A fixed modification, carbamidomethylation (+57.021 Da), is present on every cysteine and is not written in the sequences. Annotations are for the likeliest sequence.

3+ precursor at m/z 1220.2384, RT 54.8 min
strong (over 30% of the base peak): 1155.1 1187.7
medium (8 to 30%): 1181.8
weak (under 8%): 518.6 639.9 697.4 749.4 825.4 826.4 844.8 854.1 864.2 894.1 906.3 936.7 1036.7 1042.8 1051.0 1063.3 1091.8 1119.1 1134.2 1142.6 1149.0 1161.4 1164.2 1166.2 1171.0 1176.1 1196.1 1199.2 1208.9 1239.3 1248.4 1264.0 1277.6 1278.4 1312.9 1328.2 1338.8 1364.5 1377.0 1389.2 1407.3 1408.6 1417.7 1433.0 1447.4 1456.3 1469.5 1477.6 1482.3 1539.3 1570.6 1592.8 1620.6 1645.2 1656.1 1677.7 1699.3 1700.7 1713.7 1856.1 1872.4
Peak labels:
y9	906.3
y12	1277.6
y13	1364.5
y14	1477.6
y15	1592.8
y19 2+	1051.0
y25 2+	1417.7
b6	697.4
b7	825.4
b11	1278.4
b23 2+	1377.0
b29 2+	1677.7
y21-H2O 2+	1181.8
b21-H3PO4 2+	1199.2
b23-H3PO4 2+	1328.2
b25-H3PO4 2+	1407.3
p-H3PO4 3+	1187.7
b7 13C	826.4
Candidates:
* SREPQVKPQLDLS[+79.9663]IDS[+79.9663]LDLSLEEGTPCSVASK (high)
PTMs: phosphorylation on S13 and phosphorylation on S16
Chemical formula: C148H250N40O61P2S
Explained intensity: 50%
Source protein: Nuclear mitotic apparatus protein 1 (Numa1, E9Q7G0)
Location: 1691-1722
Species: Mus musculus
Neutral mass: 3657.693 Da
Order taken from the database: S1-V6, P8-D11, L12-S13, I14-L17, L21-E23, G24-V29, A30-K32

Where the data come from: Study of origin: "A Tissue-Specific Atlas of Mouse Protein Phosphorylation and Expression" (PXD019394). The sample analysed here came from Mus musculus. The sample: run type: fraction series; material: testis; extract: phosphopeptides, SCX-IMAC enrichment; fraction: 11. Digest: trypsin. Fragmentation was carried out by CID, with LTQ Orbitrap as the instrument. Fragment tolerance: 0.5 m/z.